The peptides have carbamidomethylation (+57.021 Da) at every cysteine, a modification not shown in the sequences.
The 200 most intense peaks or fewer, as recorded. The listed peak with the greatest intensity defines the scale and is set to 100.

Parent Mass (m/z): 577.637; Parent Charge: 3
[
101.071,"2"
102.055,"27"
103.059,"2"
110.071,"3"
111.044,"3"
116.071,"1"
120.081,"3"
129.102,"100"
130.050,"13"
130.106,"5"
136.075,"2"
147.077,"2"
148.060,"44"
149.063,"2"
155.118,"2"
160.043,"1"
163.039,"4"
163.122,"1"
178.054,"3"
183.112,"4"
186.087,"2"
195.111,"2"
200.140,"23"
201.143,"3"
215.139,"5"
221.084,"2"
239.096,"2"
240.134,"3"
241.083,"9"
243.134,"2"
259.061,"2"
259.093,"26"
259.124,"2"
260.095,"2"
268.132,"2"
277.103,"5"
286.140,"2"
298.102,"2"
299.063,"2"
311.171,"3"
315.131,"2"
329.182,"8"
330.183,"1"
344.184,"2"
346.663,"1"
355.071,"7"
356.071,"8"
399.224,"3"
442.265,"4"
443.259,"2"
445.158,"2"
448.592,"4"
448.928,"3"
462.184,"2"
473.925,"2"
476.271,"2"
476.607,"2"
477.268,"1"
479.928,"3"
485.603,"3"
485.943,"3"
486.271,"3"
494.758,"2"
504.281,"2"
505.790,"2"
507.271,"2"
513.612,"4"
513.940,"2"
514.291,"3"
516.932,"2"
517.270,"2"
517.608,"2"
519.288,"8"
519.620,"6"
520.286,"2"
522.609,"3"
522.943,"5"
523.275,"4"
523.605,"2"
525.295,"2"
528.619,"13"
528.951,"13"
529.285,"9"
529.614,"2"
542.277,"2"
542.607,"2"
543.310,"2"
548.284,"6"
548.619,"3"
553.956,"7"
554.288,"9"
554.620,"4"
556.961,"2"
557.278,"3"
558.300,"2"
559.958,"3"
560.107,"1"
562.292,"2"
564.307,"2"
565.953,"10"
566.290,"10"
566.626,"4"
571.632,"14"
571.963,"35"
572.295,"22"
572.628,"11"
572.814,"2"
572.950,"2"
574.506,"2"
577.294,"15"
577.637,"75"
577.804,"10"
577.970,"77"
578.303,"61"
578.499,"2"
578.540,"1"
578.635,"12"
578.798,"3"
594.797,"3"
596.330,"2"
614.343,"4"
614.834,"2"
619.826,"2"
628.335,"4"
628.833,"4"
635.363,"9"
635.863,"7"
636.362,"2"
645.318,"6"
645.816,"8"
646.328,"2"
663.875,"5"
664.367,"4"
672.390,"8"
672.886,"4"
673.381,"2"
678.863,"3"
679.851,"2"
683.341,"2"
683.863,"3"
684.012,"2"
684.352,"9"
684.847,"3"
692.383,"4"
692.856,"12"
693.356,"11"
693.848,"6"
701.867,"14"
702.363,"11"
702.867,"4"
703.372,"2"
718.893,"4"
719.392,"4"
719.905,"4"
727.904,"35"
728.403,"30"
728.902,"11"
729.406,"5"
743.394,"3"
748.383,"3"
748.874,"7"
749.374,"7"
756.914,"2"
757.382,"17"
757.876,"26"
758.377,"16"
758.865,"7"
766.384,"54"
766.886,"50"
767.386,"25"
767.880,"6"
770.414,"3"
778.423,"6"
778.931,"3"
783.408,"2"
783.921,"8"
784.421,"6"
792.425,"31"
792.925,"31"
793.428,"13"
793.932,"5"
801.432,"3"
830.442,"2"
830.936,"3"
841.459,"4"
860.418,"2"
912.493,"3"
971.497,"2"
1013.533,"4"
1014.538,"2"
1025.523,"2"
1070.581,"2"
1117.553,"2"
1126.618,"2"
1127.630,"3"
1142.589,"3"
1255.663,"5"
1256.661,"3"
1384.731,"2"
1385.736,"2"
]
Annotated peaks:
| m/z | ion |
|---|---|
| 101.07 | imm(Q) |
| 102.06 | imm(E) |
| 103.06 | imm(E) isotope |
| 130.05 | y1-H2O+ |
| 148.06 | y1+ |
| 149.06 | y1+ isotope |
| 183.11 | b2-NH3+ |
| 186.09 | int(GQ) |
| 200.14 | b2+ |
| 201.14 | b2+ isotope |
| 215.14 | int(LT) |
| 243.13 | int(EL) |
| 259.09 | y2-H2O+ |
| 260.10 | y2-H2O+ isotope |
| 277.10 | y2+ |
| 311.17 | b3-H2O+ |
| 315.13 | int(EGQ) |
| 329.18 | b3+ |
| 330.18 | b3+ isotope |
| 344.18 | int(ELT) |
| 442.27 | b4+ |
| 445.16 | y4-NH3+ |
| 462.18 | y4+ |
| 494.76 | y8++ |
| 505.79 | b9-NH3++ |
| 514.29 | b9++ |
| 525.30 | b5-H2O+ |
| 543.31 | b5+ |
| 553.96 | y14+++ |
| 554.29 | y14+++ isotope |
| 554.62 | y14+++ 2nd isotope |
| 571.63 | precursor-H2O+++ |
| 571.96 | precursor-NH3+++ |
| 572.30 | precursor-NH3+++ isotope |
| 572.63 | precursor-NH3+++ 2nd isotope |
| 577.64 | precursor+++ |
| 577.97 | precursor+++ isotope |
| 578.30 | precursor+++ 2nd isotope |
| 578.64 | precursor+++ 3rd isotope |
| 594.80 | y10++ |
| 614.34 | b6+ |
| 635.36 | b11++ |
| 635.86 | b11++ isotope |
| 636.36 | b11++ 2nd isotope |
| 645.32 | y11++ |
| 645.82 | y11++ isotope |
| 663.88 | b12++ |
| 692.86 | y12-H2O++ |
| 693.36 | y12-H2O++ isotope |
| 701.87 | y12++ |
| 702.36 | y12++ isotope |
| 702.87 | y12++ 2nd isotope |
| 703.37 | y12++ 3rd isotope |
| 718.89 | b13-H2O++ |
| 719.39 | b13-H2O++ isotope |
| 727.90 | b13++ |
| 728.40 | b13++ isotope |
| 728.90 | b13++ 2nd isotope |
| 729.41 | b13++ 3rd isotope |
| 743.39 | b7+ |
| 757.38 | y13-H2O++ |
| 757.88 | y13-NH3++ |
| 758.38 | y13-NH3++ isotope |
| 766.38 | y13++ |
| 766.89 | y13++ isotope |
| 767.39 | y13++ 2nd isotope |
| 767.88 | y13++ 3rd isotope |
| 783.41 | b14-H2O++ |
| 783.92 | b14-NH3++ |
| 784.42 | b14-NH3++ isotope |
| 792.43 | b14++ |
| 792.93 | b14++ isotope |
| 793.43 | b14++ 2nd isotope |
| 793.93 | b14++ 3rd isotope |
| 830.44 | y14++ |
| 860.42 | y7+ |
| 1117.55 | y9+ |
Assignment: AKELTAEKRLEGQEE - confident, 99%
Modifications: none; Cleavages seen: 13 of 14; From protein: Chromogranin-A (CHGA, P10645); Taxon: Homo sapiens; Precursor neutral mass: 1729.889 Da

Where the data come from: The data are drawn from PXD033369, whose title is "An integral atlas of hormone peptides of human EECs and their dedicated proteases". The sample under study is from Homo sapiens. Conditions of this sample: genotype: CPE knockout. Digestion protocol: none (no protease). The mass spectrometer used for acquisition was Orbitrap Exploris 480.